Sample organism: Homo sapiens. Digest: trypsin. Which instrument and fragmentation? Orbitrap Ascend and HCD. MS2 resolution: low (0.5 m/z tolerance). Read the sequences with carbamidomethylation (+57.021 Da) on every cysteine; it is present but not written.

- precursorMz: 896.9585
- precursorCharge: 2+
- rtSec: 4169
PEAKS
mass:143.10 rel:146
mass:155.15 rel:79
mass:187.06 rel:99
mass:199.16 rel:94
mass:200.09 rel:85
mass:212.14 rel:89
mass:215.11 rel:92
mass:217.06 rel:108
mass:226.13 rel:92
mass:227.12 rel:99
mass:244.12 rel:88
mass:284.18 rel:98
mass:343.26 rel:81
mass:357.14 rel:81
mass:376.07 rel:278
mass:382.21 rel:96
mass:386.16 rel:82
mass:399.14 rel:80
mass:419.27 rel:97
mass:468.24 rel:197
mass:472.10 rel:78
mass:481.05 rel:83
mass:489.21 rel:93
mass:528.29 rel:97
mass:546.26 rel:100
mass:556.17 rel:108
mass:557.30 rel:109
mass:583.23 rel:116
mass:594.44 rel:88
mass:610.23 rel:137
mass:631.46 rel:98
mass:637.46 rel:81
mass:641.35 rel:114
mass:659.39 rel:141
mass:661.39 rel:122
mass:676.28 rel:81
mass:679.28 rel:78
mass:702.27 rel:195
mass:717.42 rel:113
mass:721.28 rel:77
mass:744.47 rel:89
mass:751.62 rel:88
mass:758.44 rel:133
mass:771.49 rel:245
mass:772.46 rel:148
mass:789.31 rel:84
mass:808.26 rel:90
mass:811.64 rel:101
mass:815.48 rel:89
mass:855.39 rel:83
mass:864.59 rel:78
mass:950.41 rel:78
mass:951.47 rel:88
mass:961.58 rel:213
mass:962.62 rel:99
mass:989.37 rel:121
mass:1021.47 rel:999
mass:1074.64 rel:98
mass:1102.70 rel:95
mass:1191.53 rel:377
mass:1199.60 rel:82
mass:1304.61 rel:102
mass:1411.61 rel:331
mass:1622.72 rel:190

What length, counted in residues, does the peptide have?
Peptide length = 15 residues.

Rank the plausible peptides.
- IFDLIGLPPEDDWPR(+10.01): very strong

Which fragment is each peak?
468.24,y3
583.23,y4
1021.47,y8
1191.53,y10
1304.61,y11
376.07,b3
489.21,b4
659.39,b6
772.46,b7
244.12,b2-NH3
472.10,b4-NH3
641.35,b6-H2O
744.47,a7